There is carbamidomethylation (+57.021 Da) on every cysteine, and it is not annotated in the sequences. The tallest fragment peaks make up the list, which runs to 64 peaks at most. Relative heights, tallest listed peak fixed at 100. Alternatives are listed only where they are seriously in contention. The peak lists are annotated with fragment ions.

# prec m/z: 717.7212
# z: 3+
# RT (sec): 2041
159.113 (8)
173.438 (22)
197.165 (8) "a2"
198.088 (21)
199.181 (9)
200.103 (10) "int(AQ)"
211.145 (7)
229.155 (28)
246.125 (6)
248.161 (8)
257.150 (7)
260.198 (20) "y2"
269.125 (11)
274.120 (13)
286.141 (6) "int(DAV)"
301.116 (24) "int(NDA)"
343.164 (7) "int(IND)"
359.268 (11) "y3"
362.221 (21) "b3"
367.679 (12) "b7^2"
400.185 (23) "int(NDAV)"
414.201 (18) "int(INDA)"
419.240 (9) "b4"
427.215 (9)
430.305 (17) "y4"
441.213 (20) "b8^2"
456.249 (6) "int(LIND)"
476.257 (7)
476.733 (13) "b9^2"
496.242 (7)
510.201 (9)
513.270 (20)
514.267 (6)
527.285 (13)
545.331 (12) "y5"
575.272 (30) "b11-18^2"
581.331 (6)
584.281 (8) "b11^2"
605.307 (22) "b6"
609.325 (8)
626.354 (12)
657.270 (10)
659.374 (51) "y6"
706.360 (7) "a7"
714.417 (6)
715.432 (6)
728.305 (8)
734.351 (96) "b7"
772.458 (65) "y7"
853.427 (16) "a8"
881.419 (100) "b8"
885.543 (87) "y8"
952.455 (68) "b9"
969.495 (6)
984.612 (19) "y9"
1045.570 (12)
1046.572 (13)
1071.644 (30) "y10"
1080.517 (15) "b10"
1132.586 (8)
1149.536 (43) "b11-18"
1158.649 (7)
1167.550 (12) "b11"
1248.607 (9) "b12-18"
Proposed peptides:
1. [Delta:H(2)C(2)]-VVHGGEEFAQSVLINDAVLK (75%)

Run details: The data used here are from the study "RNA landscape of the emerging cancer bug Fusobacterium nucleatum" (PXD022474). Taxon: Fusobacterium nucleatum subsp. nucleatum ATCC 23726. Sample details: strain: ATCC 23726. Digestion protease: trypsin. Acquisition: HCD on Orbitrap Fusion.